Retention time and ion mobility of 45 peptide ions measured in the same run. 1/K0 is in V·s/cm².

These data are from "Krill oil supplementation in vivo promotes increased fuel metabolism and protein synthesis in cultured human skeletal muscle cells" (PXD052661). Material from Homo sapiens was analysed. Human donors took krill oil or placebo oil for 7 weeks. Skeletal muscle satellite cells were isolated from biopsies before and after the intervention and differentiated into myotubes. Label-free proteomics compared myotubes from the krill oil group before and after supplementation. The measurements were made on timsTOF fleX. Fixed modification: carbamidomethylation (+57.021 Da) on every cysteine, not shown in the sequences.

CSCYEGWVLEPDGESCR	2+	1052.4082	30.7	1.062
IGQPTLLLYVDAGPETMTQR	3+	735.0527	46.0	0.870
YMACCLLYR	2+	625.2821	26.1	0.862
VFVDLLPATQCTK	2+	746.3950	36.1	0.943
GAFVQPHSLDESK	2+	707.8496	15.6	0.918
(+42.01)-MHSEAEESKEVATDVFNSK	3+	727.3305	25.8	0.903
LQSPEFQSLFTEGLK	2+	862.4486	44.3	0.989
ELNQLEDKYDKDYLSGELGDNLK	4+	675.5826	31.0	0.868
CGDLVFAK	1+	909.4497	19.2	1.263
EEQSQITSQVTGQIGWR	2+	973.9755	30.5	1.027
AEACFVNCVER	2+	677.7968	19.0	0.863
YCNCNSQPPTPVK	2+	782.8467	11.4	0.921
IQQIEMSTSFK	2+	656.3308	24.5	0.877
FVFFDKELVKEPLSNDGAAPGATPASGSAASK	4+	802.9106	34.8	0.971
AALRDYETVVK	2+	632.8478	17.1	0.881
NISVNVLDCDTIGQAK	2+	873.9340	31.9	1.005
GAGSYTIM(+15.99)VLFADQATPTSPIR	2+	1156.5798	44.9	1.149
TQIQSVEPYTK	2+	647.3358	16.1	0.862
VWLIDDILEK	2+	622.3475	51.6	0.861
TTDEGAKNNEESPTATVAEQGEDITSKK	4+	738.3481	16.6	0.894
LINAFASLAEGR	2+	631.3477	34.8	0.884
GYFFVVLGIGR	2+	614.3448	51.1	0.862
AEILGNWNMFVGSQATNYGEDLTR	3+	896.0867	50.7	0.913
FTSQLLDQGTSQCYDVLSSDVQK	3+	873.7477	36.7	0.911
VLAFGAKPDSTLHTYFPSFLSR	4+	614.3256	43.1	0.886
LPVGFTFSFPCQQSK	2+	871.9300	43.8	1.006
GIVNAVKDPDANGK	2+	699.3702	12.8	0.916
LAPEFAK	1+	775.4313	14.5	1.161
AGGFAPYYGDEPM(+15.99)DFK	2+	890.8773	28.6	0.995
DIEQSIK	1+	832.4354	12.6	1.204
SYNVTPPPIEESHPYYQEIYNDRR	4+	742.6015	28.3	0.888
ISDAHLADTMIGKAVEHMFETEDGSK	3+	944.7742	46.5	1.023
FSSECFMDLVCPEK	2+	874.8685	41.5	0.980
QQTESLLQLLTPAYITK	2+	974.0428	54.8	1.092
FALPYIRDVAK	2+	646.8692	50.9	0.861
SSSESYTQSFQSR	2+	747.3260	13.5	0.890
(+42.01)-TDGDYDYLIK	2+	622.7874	34.6	0.863
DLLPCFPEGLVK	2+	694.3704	42.3	0.890
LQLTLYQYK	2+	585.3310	30.1	0.860
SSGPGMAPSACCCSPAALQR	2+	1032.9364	19.7	1.049
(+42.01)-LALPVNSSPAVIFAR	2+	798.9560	58.5	0.955
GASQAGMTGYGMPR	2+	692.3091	17.3	0.879
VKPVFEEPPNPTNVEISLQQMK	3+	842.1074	38.2	0.904
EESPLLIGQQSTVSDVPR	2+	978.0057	31.5	1.064
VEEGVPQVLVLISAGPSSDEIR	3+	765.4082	52.4	0.927